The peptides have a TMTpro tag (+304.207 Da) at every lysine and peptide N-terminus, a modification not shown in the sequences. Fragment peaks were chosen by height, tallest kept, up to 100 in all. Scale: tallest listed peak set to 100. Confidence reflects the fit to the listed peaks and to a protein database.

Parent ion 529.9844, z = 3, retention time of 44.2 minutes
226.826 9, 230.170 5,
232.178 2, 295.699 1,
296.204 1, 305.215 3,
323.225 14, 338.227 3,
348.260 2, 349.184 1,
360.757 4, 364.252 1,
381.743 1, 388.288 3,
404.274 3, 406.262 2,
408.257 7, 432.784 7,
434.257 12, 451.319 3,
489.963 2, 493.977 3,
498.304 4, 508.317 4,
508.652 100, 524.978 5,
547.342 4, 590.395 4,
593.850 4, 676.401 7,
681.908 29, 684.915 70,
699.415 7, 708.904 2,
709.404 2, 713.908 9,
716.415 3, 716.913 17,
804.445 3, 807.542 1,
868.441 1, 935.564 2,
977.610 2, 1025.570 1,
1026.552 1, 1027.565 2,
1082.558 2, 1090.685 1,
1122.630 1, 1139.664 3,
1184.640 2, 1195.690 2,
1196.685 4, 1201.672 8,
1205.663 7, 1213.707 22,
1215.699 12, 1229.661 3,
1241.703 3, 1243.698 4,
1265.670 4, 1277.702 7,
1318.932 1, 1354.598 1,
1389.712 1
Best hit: EISM[+15.9949]SIKR (prob. 0.90)
Modified residues: oxidation on M4; Calculated monoisotopic mass: 1586.9311 Da; Explained intensity: 31%; Bonds covered: 4 of 7; Order not shown by the fragments: S3-M4, I6-R8
Marked peaks: 360.76 y(3)++; 807.54 y(4); 404.27 y(4)++; 434.26 b(1); 547.34 b(2); 868.44 b(5); 590.40 y(2)-NH3; 295.70 y(2)-NH3++; 977.61 y(6)-CH4SO; 1090.69 y(7)-CH4SO; 804.45 b(5)-CH4SO; 406.26 a(1); 508.65 parent-CH4SO+++; 305.22 whole tag

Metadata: The proteins had been digested by trypsin. Spectra from Orbitrap Fusion Lumos.